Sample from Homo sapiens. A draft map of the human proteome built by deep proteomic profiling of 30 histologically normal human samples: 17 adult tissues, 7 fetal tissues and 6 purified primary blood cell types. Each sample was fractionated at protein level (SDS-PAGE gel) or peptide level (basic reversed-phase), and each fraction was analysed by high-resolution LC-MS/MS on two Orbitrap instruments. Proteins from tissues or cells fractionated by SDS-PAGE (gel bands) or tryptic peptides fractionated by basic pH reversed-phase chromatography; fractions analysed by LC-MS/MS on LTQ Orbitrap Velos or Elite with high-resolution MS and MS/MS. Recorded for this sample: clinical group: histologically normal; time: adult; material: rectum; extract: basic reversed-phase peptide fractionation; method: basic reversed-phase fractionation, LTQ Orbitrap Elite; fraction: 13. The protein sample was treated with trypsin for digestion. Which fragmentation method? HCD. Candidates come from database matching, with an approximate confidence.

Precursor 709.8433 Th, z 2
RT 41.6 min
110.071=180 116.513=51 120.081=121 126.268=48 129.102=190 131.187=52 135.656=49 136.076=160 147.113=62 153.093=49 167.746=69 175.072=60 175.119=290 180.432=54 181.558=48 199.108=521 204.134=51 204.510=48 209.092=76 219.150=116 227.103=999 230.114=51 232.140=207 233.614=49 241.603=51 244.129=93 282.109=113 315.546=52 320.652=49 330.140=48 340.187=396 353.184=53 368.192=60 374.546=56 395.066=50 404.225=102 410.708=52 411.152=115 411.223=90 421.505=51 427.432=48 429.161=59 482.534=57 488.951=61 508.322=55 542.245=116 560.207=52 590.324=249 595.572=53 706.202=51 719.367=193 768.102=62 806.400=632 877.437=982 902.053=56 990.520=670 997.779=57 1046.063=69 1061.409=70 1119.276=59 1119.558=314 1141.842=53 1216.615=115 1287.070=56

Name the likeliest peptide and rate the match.
1. N[Deamidated]SPELASESVTQR (confidence 0.99)

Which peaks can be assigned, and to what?
175.072 → a(2)+
175.119 → y(1)+
199.108 → PE-CO internal
209.092 → PE-H2O internal
227.103 → PE internal
230.114 → TQ internal
282.109 → b(3)-H2O+
340.187 → PEL internal
404.225 → y(3)+
411.152 → b(4)-H2O+
411.223 → PELA internal
429.161 → b(4)+
542.245 → b(5)+
590.324 → y(5)+
719.367 → y(6)+
806.400 → y(7)+
877.437 → y(8)+
990.520 → y(9)+
1119.558 → y(10)+
1216.615 → y(11)+

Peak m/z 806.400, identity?
The peak at m/z 806.400 belongs to y(7)+, i.e. the last 7 residues (SESVTQR), charge 1+.

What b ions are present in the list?
b4 and b5.